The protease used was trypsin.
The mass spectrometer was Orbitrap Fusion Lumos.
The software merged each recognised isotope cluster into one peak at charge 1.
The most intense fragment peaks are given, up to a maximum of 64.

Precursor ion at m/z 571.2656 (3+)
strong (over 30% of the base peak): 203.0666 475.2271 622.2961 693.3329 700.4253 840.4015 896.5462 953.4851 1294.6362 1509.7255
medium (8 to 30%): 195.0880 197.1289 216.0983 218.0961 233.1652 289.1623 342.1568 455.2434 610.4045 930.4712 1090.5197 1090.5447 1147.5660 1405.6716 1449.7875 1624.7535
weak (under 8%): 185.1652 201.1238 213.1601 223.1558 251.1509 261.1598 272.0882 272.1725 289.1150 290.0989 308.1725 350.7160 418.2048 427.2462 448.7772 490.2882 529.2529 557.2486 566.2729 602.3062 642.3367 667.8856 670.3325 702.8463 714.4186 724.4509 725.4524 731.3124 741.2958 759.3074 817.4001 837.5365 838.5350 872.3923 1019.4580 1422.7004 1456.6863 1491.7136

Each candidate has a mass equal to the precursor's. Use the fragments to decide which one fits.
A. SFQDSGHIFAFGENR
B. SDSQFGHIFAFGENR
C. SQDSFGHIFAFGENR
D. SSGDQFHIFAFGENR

Chosen: B (SDSQFGHIFAFGENR). Per candidate, the matched b and y ions number 13 for A, 18 for B, 15 for C and 12 for D.

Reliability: secure
Assigned peaks:
- 195.0880: internal GH
- 203.0666: b2
- 216.0983: internal SQ
- 223.1558: internal HI-CO
- 233.1652: internal IF-CO
- 251.1509: internal HI
- 261.1598: internal IF
- 272.0882: b3-H2O
- 289.1623: y2
- 290.0989: b3
- 308.1725: internal GHI
- 342.1568: internal FGH
- 418.2048: y3
- 455.2434: internal FGHI
- 475.2271: y4
- 622.2961: y5
- 693.3329: y6
- 702.8463: y12-H2O(2+)
- 731.3124: a7
- 741.2958: b7-H2O
- 759.3074: b7
- 840.4015: y7
- 872.3923: b8
- 953.4851: y8
- 1019.4580: b9
- 1090.5447: y9
- 1147.5660: y10
- 1294.6362: y11
- 1405.6716: y12-NH3
- 1422.7004: y12
- 1491.7136: y13-H2O
- 1509.7255: y13
- 1624.7535: y14